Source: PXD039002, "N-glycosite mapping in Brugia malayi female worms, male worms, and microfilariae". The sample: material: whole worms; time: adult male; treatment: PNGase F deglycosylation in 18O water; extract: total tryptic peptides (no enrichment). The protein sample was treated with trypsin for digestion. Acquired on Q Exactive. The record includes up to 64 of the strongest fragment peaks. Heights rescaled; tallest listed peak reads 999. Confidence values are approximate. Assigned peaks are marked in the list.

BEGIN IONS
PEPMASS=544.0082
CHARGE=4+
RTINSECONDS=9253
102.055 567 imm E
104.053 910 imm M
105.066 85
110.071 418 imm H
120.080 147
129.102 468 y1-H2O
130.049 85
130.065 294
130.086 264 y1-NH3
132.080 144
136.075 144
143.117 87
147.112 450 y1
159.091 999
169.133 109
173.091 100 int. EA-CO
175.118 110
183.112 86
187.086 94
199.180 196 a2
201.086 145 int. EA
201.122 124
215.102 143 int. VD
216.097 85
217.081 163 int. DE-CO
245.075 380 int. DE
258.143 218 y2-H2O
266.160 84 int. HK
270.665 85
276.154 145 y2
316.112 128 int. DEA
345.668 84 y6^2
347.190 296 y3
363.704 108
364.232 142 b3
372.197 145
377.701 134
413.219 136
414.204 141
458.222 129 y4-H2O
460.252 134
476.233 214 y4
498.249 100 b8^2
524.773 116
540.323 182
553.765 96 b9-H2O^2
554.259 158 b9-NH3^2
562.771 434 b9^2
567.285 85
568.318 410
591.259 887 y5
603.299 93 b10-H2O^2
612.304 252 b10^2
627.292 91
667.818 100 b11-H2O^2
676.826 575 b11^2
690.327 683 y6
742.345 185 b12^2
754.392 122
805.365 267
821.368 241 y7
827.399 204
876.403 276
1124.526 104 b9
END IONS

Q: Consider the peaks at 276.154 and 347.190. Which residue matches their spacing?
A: The observed gap, 71.036, agrees with the residue mass of alanine (A), 71.037.

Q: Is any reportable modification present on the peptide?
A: None.

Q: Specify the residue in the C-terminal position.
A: Lysine, symbol K.

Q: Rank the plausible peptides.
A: LLHKEENMEVEMVDEAEK
ID confidence: 99%

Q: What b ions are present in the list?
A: b3, b8, b9, b10, b11 and b12.

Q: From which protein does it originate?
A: Uncharacterized protein (Bm9333, A0A7I4KRK3), residues 493 to 510.

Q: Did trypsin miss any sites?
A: The count is 1, after K4.

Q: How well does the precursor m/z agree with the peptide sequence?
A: Calculation gives m/z 544.0092, hence an error of -1.9 ppm.